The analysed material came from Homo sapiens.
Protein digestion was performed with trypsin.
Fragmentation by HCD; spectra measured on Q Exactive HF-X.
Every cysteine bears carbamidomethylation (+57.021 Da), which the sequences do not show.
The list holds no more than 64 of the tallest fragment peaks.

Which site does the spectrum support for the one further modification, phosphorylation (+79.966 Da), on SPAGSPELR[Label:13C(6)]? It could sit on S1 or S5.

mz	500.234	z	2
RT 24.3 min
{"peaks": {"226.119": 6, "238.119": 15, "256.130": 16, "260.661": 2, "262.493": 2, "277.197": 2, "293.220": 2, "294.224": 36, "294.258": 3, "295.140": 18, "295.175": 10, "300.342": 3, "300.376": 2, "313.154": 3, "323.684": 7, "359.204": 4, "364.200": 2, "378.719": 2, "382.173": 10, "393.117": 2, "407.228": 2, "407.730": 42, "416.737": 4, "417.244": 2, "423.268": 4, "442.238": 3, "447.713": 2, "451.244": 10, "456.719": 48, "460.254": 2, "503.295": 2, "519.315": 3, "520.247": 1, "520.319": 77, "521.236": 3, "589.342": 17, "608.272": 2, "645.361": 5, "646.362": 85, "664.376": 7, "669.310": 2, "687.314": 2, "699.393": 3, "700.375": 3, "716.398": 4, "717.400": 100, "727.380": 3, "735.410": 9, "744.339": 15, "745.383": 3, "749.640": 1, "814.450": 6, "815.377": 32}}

What is seen for b3 at 256.130, y8++ at 456.719 and y7 at 815.377 fits S5 and does not fit S1. Site = S5; peptide = SPAGS[Phospho]PELR[Label:13C(6)].

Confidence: 0.99
What each peak is:
226.119: internal-PAG
238.119: b3-H2O
256.130: b3
260.661: y4++
277.197: y2-NH3
294.224: y2
295.140: b4-H2O
295.175: y5-H3PO4++
313.154: b4
323.684: y6-H3PO4++
359.204: y7-H3PO4++
382.173: b5-H3PO4
393.117: internal-PAGS[Phospho]
407.730: y8-H3PO4++
423.268: y3
447.713: y8-H2O++
451.244: precursor-H3PO4++
456.719: y8++
503.295: y4-NH3
520.319: y4
589.342: y5-H3PO4
608.272: b7-H3PO4
646.362: y6-H3PO4
669.310: y5-H2O
687.314: y5
717.400: y7-H3PO4
744.339: y6
814.450: y8-H3PO4
815.377: y7